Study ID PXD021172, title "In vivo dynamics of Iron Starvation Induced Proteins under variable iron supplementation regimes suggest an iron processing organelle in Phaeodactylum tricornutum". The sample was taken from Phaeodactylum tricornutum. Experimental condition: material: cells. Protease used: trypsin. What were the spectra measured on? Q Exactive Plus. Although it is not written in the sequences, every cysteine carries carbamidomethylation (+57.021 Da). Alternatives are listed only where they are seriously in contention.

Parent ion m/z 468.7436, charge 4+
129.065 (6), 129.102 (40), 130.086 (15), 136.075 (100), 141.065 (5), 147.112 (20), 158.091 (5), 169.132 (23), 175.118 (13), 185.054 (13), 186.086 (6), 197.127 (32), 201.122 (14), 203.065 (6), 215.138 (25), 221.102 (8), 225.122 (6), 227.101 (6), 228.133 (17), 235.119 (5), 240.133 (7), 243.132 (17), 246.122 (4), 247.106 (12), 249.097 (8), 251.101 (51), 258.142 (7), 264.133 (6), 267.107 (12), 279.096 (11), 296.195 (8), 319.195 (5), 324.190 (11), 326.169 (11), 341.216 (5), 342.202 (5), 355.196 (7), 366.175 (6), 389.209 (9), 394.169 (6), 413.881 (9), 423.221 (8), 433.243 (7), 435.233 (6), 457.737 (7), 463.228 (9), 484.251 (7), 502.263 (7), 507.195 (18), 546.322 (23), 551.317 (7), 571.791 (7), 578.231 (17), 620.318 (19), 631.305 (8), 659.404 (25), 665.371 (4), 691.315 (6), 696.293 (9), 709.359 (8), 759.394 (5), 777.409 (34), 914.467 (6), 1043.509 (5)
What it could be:
1. ELVQYPVEHPEKFEK: 99%
Modified residues: none; Chemical formula: C87H130N20O26; Theoretical neutral mass: 1870.9465 Da; Intensity explained: 50%; Backbone bonds with an ion: 10 of 14; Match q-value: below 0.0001; Protein: Cell division cycle protein 48 (hCdc48, B5Y3R0); Precursor neutral mass: 1870.945 Da; Stretches of unproven order: E1-L2, Q4-Y5, P10-E11, F13-E14
Fragment matches: 147.112 [y1], 423.221 [y3], 551.317 [y4], 777.409 [y6], 389.209 [y6++], 914.467 [y7], 457.737 [y7++], 1043.509 [y8], 571.791 [y9++], 620.318 [y10++], 413.881 [y10+++], 243.132 [b2], 342.202 [b3], 129.102 [y1-H2O], 130.086 [y1-NH3], 258.142 [y2-H2O], 759.394 [y6-H2O], 225.122 [b2-H2O], 324.190 [b3-H2O], 215.138 [a2], 326.169 [int(PVE)], 341.216 [int(LVQ)], 355.196 [int(PEK)], 366.175 [int(VEH)], 463.228 [int(PVEH)], 502.263 [int(PEKF)], 631.305 [int(PEKFE)], 136.075 [imm. Y]